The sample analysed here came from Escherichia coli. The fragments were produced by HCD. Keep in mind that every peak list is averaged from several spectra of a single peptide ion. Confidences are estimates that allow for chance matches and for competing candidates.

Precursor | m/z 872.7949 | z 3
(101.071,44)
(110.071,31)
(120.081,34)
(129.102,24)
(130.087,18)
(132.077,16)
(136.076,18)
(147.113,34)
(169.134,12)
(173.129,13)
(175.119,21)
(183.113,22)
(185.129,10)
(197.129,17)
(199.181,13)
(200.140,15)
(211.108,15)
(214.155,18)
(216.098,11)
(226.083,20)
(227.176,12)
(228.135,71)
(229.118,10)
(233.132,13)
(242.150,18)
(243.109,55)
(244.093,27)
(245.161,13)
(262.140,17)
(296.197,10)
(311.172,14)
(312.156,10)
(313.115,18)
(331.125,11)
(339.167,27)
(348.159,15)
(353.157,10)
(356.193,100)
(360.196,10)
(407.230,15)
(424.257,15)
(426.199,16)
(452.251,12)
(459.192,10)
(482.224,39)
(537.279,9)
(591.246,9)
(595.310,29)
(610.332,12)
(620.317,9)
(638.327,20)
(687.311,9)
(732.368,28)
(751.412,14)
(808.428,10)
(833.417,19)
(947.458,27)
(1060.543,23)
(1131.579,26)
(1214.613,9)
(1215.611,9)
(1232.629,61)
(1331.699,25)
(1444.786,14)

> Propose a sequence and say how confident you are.
  INQLLNESLM[Oxidation]LVTALNTHIGYDK - 99%

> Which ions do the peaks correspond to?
{"101.071": "immonium Q", "110.071": "immonium H", "129.102": "y1-H2O", "130.087": "y1-NH3", "136.076": "immonium Y", "147.113": "y1", "185.129": "int(AL)", "199.181": "int(LL-CO)", "200.140": "a2", "211.108": "b2-NH3", "214.155": "int(QL-CO)", "216.098": "int(NT)", "226.083": "int(NE-H2O)", "227.176": "int(LL)", "228.135": "b2", "242.150": "int(QL)", "243.109": "int(NQ)", "244.093": "int(NE)", "262.140": "y2", "313.115": "int(NES-H2O)", "331.125": "int(NES)", "339.167": "b3-NH3", "348.159": "int(SLM[Oxidation])", "353.157": "int(NTH)", "356.193": "b3", "360.196": "int(M[Oxidation]LV)", "452.251": "b4-NH3", "482.224": "y4", "595.310": "y5", "732.368": "y6", "808.428": "b7-NH3", "833.417": "y7", "947.458": "y8", "1060.543": "y9", "1131.579": "y10", "1214.613": "y11-H2O", "1215.611": "y11-NH3", "1232.629": "y11", "1331.699": "y12", "1444.786": "y13"}